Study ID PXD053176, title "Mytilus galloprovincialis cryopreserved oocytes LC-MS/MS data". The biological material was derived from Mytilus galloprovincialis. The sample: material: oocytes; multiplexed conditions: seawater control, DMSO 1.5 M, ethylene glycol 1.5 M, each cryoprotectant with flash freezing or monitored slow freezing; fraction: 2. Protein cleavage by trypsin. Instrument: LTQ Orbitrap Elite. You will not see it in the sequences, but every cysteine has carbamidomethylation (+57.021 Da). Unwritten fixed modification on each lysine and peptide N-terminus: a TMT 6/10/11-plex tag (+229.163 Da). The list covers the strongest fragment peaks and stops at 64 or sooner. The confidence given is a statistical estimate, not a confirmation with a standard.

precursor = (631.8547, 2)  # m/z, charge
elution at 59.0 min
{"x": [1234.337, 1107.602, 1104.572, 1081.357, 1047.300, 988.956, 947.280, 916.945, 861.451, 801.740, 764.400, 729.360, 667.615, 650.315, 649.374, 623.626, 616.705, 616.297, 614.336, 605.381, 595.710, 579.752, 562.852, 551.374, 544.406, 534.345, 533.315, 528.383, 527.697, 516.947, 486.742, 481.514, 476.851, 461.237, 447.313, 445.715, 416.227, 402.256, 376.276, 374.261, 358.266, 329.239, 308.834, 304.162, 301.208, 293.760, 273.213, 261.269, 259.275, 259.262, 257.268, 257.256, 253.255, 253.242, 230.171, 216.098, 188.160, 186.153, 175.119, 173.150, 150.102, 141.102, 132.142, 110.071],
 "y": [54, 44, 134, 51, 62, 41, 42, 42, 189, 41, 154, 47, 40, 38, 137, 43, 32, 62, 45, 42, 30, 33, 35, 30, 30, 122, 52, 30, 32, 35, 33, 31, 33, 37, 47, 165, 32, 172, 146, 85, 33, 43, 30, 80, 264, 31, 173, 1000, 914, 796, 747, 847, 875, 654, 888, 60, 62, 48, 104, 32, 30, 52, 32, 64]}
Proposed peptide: ATPN(deam)DSAK
Confidence in the match: 0.99
Chemical formula: C48[13C]8H93N11[15N]2O19
Precursor error: +2.3 ppm
Backbone bonds with an ion: 7 of 7
Stretches of unproven order: none
Marked peaks: 230.171 is whole tag | 273.213 is a1 | 301.208 is b1 | 358.266 is y1-H2O | 374.261 is a2 | 376.276 is y1 | 402.256 is b2 | 447.313 is y2 | 534.345 is y3 | 614.336 is b4 | 649.374 is y4 | 729.360 is b5 | 764.400 is y5 | 861.451 is y6